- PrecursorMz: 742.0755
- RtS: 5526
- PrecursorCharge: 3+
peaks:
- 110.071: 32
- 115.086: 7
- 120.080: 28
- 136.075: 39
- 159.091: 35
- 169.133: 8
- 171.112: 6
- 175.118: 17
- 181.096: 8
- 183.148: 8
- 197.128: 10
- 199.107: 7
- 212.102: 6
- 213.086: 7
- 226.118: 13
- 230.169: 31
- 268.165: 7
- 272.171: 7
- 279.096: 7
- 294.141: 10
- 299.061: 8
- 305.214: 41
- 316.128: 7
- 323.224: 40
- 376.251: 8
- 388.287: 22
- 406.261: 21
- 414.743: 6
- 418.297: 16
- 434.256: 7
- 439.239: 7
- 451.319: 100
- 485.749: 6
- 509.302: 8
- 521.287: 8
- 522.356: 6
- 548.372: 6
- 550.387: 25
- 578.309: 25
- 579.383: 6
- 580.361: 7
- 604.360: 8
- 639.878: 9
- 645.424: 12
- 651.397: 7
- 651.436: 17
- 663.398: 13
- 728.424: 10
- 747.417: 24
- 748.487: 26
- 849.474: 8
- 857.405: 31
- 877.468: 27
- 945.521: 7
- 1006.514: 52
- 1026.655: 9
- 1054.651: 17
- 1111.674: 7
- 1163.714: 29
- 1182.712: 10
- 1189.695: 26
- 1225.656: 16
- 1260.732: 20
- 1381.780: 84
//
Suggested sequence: [TMTpro]-SEGLWEIENNPTVK[TMTpro]
Probability: 99%
Could also be: none in contention
PTMs: a TMTpro tag on the N-terminus and a TMTpro tag on K14
Molecular formula: C87[13C]14H160N20[15N]4O31
Calculated mass: 2223.2032 Da
Share of listed intensity explained: 32%
Backbone bonds with an ion: 8 of 13
Source protein: Hepatoma-derived growth factor (Hdgf, P51859)
Protein's organism: Mus musculus
Measured neutral mass: 2223.205 Da
Specificity: one end was not made by the enzyme
Interpreted peaks: 451.319 -> y1, 1006.514 -> b6, 305.214 -> cleaved tag, 159.091 -> Imm-W, 877.468 -> b5, 748.487 -> y4, 550.387 -> y2, 578.309 -> b3, 651.436 -> y3, 849.474 -> a5, 521.287 -> b2

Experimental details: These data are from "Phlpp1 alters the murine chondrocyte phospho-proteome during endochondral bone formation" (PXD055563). Taxonomy: Mus musculus. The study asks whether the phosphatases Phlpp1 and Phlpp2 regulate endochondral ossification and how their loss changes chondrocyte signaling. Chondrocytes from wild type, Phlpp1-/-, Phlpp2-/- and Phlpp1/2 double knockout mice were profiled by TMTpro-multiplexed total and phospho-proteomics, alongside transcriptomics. Recorded for this sample: material: chondrocytes; extract: total protein (unenriched); fraction: 12. Proteins were digested with trypsin. Data were collected on Orbitrap Fusion Lumos.